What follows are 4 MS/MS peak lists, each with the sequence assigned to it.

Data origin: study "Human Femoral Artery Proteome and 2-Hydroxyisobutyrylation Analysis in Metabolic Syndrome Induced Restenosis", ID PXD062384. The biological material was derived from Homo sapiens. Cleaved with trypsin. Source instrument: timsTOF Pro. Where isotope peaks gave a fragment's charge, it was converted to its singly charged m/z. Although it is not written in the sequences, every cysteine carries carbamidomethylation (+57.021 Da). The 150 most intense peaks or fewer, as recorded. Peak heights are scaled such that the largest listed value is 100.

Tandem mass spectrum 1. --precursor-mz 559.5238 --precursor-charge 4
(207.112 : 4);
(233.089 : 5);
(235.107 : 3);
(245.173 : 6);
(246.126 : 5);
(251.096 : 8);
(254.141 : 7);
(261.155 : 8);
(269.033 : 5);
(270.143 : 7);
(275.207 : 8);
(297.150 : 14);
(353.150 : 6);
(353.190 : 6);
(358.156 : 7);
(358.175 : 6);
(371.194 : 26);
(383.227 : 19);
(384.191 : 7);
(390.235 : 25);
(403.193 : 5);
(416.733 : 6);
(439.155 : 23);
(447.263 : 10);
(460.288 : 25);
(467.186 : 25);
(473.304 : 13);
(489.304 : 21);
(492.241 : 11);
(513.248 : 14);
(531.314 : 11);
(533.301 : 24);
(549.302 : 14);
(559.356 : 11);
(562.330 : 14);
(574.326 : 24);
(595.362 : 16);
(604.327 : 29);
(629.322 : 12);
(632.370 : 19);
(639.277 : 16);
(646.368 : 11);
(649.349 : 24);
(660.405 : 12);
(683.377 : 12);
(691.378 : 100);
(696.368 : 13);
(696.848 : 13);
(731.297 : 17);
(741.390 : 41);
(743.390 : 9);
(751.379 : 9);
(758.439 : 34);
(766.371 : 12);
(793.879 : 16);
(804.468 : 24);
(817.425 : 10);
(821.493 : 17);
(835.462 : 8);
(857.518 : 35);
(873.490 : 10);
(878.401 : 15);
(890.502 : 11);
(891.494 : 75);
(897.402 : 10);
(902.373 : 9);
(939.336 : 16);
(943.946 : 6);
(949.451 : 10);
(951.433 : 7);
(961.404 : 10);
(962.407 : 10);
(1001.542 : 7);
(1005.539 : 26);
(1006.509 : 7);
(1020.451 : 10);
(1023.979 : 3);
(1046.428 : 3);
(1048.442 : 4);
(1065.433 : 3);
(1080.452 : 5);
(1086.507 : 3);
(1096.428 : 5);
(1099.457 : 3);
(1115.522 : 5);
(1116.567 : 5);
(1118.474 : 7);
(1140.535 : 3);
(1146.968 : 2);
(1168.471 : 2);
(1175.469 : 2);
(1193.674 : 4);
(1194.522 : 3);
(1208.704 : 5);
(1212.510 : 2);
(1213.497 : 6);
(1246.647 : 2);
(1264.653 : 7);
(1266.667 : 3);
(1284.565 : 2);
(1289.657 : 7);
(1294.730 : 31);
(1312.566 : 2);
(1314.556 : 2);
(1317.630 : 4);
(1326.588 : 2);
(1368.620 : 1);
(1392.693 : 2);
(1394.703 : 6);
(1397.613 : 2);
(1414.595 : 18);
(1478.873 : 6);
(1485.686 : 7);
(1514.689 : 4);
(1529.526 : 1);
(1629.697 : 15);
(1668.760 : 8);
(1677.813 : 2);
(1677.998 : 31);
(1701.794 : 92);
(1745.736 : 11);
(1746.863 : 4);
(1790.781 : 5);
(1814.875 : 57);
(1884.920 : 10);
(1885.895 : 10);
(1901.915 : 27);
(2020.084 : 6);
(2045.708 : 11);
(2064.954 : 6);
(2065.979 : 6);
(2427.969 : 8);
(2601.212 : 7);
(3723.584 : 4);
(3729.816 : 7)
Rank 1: VAYSLN[Deamidated]GHEFDFIHDVN[Deamidated]KK [95%]
PTMs: deamidation on N6 and deamidation on N17
Theoretical neutral mass: 2234.0644 Da
Mass error: +0.8 ppm
Cleavages seen: 13 of 18
Precursor neutral mass: 2234.066 Da
Peak assignments: 275.207 y2, 390.235 y3, 489.304 y4, 604.327 y5, 741.390 y6, 371.194 y6^2, 1001.542 y8, 1116.567 y9, 1392.693 y11, 696.848 y11^2, 793.879 y13^2, 1701.794 y14, 1814.875 y15, 1901.915 y16, 2064.954 y17, 1023.979 y17-H2O^2, 403.193 b4-H2O, 439.155 int(N[Deamidated]GHE), 467.186 int(HDVN[Deamidated]), 513.248 int(DFIH)

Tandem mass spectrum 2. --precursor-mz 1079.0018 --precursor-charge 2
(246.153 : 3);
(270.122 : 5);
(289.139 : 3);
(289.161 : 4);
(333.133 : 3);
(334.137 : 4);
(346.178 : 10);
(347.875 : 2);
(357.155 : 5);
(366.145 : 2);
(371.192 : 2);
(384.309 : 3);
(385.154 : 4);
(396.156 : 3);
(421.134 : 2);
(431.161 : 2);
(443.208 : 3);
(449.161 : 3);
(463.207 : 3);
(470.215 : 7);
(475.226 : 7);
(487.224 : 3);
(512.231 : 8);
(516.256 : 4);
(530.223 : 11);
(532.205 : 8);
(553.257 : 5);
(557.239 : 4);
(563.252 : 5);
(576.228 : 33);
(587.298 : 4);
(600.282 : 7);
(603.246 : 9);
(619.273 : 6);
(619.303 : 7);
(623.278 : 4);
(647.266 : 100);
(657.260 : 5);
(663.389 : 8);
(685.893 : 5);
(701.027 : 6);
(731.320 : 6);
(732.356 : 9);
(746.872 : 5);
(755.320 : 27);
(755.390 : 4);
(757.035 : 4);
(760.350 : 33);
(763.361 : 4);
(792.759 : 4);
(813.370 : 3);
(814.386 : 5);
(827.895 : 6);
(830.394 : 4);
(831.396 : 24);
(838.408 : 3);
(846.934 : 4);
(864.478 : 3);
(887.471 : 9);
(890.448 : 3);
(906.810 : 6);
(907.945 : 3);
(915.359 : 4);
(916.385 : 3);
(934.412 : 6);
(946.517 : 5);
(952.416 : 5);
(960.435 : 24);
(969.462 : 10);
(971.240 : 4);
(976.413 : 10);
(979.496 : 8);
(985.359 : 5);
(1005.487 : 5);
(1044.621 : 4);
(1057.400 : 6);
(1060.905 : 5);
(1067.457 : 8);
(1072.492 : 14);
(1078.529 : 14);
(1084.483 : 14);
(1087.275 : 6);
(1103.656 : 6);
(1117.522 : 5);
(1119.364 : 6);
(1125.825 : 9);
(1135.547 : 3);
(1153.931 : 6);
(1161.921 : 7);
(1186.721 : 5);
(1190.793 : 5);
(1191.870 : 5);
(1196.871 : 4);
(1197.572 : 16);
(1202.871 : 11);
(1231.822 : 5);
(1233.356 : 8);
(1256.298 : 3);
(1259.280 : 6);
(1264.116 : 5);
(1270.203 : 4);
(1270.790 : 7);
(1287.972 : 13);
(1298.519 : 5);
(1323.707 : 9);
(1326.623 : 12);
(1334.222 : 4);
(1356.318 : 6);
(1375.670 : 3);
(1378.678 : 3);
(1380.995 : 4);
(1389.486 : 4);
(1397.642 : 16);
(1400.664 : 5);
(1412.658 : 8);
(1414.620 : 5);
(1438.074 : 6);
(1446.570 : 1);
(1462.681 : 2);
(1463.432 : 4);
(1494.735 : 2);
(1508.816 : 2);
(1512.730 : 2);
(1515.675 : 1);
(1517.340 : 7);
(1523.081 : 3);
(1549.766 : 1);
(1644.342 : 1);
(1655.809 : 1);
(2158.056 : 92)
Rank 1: [Delta:H(2)C(2)]-TAFDDAIAELDTLNEDSYK [90%]
PTMs: an acetaldehyde adduct on the N-terminus
Theoretical neutral mass: 2155.9797 Da
Mass error: +4.3 ppm
Cleavages seen: 10 of 18
Precursor neutral mass: 2155.989 Da
Peak assignments: 512.231 y4, 755.320 y6, 969.462 y8, 1084.483 y9, 1197.572 y10, 1326.623 y11, 1397.642 y12, 346.178 b3, 576.228 b5, 647.266 b6, 760.350 b7, 831.396 b8, 960.435 b9, 623.278 y5-H2O, 952.416 y8-NH3, 1067.457 y9-NH3, 746.872 y13-H2O^2, 813.370 b8-H2O, 619.273 a6, 732.356 a7, 371.192 int(DAIA)

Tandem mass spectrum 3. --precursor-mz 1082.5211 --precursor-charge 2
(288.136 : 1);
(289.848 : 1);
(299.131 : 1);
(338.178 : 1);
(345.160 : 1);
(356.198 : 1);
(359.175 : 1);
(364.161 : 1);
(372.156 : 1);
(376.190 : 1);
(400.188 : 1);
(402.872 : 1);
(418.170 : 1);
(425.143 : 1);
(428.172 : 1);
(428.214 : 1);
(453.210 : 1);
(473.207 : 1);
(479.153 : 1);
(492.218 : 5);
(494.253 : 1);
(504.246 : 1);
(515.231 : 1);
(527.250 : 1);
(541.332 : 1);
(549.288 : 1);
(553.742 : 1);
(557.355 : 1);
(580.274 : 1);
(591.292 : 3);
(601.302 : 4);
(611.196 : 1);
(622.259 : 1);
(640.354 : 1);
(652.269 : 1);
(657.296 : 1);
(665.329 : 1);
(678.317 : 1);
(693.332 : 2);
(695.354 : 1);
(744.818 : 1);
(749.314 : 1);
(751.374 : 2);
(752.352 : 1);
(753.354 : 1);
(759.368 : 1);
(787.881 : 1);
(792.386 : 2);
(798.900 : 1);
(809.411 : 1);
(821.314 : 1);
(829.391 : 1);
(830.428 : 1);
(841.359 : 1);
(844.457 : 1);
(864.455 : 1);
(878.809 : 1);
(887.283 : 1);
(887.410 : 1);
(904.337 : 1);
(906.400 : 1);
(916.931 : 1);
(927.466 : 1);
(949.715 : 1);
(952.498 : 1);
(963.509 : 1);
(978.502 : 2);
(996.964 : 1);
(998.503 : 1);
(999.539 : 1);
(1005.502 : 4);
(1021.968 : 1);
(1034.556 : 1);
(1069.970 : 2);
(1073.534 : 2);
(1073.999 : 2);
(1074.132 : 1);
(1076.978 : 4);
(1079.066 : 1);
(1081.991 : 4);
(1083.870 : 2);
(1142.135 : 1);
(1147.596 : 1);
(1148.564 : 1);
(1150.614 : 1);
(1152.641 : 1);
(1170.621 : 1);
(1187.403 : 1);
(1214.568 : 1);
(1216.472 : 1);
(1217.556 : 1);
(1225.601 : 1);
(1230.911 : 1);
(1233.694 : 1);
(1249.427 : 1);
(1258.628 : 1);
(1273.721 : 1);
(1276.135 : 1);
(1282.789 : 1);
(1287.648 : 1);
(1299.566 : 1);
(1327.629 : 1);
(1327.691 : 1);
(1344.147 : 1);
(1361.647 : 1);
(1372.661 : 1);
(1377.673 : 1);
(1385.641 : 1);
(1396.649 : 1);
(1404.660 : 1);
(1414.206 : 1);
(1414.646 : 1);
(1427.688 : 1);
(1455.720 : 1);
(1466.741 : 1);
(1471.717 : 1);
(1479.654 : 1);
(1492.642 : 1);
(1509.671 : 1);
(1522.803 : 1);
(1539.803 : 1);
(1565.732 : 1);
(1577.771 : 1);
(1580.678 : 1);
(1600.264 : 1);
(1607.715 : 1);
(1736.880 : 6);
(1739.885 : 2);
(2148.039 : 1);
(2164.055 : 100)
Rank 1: PGGSEPPAVFTGDTLFVAGCGK [90%]
PTMs: only the fixed ones
Theoretical neutral mass: 2163.0307 Da
Mass error: -1.4 ppm
Cleavages seen: 10 of 21
Precursor neutral mass: 2163.028 Da
Peak assignments: 364.161 y3, 492.218 y5, 591.292 y6, 952.498 y9, 1225.601 y12, 1372.661 y13, 1471.717 y14, 1736.880 y17, 1005.502 y20^2, 299.131 b4, 428.172 b5, 693.332 b8, 792.386 b9, 678.317 y13-NH3^2, 996.964 y20-NH3^2, 400.188 a5, 665.329 a8, 1073.534 prec-H2O^2, 1073.999 prec-NH3^2, 2164.055 prec

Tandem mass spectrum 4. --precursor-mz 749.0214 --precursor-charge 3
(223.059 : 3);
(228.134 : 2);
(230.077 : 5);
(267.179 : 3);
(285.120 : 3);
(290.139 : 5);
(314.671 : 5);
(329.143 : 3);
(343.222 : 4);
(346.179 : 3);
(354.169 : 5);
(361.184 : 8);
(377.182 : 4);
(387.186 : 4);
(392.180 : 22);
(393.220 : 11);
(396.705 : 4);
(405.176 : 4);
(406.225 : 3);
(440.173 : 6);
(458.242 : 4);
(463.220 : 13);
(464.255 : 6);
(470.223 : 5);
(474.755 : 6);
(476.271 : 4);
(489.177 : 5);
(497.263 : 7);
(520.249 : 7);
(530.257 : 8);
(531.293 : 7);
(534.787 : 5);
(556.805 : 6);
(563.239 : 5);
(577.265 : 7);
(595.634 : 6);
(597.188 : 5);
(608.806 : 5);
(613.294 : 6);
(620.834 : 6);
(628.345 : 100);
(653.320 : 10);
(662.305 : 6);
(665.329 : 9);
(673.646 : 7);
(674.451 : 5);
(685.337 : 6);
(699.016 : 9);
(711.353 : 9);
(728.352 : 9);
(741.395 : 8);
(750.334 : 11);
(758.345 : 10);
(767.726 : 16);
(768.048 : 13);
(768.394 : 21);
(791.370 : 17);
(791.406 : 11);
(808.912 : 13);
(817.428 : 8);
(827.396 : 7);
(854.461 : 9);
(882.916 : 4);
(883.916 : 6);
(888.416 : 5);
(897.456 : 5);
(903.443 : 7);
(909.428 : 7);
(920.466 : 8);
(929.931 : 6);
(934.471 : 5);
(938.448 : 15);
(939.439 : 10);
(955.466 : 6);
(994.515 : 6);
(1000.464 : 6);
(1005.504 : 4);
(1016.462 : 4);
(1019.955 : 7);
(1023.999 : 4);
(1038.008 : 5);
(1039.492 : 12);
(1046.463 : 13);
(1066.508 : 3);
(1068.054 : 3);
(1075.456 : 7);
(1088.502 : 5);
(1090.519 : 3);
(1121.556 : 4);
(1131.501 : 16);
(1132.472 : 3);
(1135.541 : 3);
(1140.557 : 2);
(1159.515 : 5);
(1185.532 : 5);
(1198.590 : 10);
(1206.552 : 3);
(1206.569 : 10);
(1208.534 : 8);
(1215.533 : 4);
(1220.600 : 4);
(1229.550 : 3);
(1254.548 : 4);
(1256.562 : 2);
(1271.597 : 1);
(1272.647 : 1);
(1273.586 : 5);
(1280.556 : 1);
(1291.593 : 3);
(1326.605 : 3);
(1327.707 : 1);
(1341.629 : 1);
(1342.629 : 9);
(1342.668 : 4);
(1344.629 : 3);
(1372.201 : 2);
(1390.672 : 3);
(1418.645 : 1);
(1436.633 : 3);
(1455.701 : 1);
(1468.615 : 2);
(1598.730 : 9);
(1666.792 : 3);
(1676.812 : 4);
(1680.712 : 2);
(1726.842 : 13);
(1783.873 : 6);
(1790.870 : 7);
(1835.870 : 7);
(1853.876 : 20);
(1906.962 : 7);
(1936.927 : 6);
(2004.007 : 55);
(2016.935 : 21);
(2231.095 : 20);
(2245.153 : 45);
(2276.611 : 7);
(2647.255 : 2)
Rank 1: DLYANN[Deamidated]VLSGGTTM[Oxidation]YPGIADR [90%]; else DLYAN[Deamidated]NVLSGGTTM[Oxidation]YPGIADR [10%]
PTMs: deamidation on N6 and oxidation on M14
Theoretical neutral mass: 2244.0369 Da
Mass error: +2.5 ppm
Cleavages seen: 12 of 20
Precursor neutral mass: 2244.042 Da
Peak assignments, taking the likeliest candidate: 361.184 y3, 531.293 y5, 628.345 y6, 314.671 y6^2, 791.406 y7, 938.448 y8, 1039.492 y9, 520.249 y9^2, 1341.629 y13, 1853.876 y18, 2016.935 y19, 392.180 b3, 463.220 b4, 577.265 b5, 791.370 b7, 1206.569 b12, 662.305 y13-H2O^2, 882.916 y17-H2O^2, 1835.870 y18-H2O, 1000.464 y19-NH3^2, 1088.502 b11-NH3, 1436.633 b14-H2O